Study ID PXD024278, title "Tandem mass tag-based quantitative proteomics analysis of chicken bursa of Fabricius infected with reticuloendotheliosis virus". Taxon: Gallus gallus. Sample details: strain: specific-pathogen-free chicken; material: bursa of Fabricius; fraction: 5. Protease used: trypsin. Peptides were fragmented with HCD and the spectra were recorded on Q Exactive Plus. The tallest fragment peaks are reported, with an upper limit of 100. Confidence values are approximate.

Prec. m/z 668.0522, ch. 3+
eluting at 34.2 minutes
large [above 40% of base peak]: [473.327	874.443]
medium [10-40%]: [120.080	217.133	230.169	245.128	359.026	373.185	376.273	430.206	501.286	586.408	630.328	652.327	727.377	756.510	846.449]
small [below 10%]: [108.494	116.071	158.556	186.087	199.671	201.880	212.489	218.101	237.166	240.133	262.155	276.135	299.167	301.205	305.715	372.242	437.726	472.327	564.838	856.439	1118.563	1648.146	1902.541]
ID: [+229.1629]-AAEEPFPFQGLLPK[+229.1629]
Match confidence: 0.99
Alternatives: none found
PTMs: a TMT 6/10/11-plex tag on the N-terminus and a TMT 6/10/11-plex tag on K14; Formula: C90[13C]8H150N18[15N]2O24; Calculated mass: 2001.1341 Da; Share of listed intensity explained: 82%; Cleavages seen: 11 of 13; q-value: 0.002; From protein: Tripeptidyl-peptidase 2 (TPP2, A0A1D5P774); Residues: 61-74; Taxon: Gallus gallus; Measured neutral mass: 2001.135 Da; Termini: one end was not made by the enzyme; Residues whose order the peaks leave open: P7-F8, G10-L11
Ion assignments:
- imm. F, 120.080
- internal QG, 186.087
- internal PF-CO, 217.133
- cleaved tag, 230.169
- y2++, 237.166
- internal PF, 245.128
- internal QGL, 299.167
- b1, 301.205
- b2, 372.242
- internal PFQ, 373.185
- y1, 376.273
- internal PFQG, 430.206
- y2, 473.327
- b3, 501.286
- y3, 586.408
- b4, 630.328
- b5, 727.377
- y5, 756.510
- a6, 846.449
- b6-H2O, 856.439
- b6, 874.443
- b8, 1118.563